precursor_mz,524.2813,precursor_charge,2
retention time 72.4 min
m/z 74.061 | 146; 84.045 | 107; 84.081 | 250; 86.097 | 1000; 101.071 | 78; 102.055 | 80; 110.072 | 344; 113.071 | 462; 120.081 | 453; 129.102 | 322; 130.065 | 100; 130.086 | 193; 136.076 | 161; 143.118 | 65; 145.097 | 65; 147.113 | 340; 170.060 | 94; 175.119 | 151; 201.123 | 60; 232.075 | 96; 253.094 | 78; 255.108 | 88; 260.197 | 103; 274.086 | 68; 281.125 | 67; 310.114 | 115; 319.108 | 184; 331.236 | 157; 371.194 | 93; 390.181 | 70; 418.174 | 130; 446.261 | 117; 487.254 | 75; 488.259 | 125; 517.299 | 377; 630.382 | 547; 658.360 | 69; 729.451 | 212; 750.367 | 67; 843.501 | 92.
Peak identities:
147.113 → y1
260.197 → y2
331.236 → y3
446.261 → y4
517.299 → y5
630.382 → y6
729.451 → y7
843.501 → y8
319.108 → b2
418.174 → b3
129.102 → y1-H2O
130.086 → y1-NH3
255.108 → b2-CH4SO
390.181 → a3
371.194 → int LADA
84.081 → immonium K-NH3
86.097 → immonium L/I
Sequence: (+57.02)-M(+15.99)NVLADALK
P(correct): 0.90
Competing matches: nothing close
Modified residues: carbamidomethylation on the N-terminus and oxidation on M1
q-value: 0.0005
From protein: Small ribosomal subunit protein uS8 (RPS15A, P62244)
Precursor neutral mass: 1046.548 Da
Stretches of unproven order: none

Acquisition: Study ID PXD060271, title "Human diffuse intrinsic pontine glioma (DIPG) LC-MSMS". Sample source (organism): Homo sapiens. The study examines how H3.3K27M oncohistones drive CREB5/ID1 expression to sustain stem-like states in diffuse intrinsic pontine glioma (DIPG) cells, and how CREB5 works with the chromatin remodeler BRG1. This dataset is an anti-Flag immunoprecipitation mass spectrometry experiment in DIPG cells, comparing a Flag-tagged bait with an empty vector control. The protease used was trypsin. MS/MS on Q Exactive HF, fragmentation by HCD.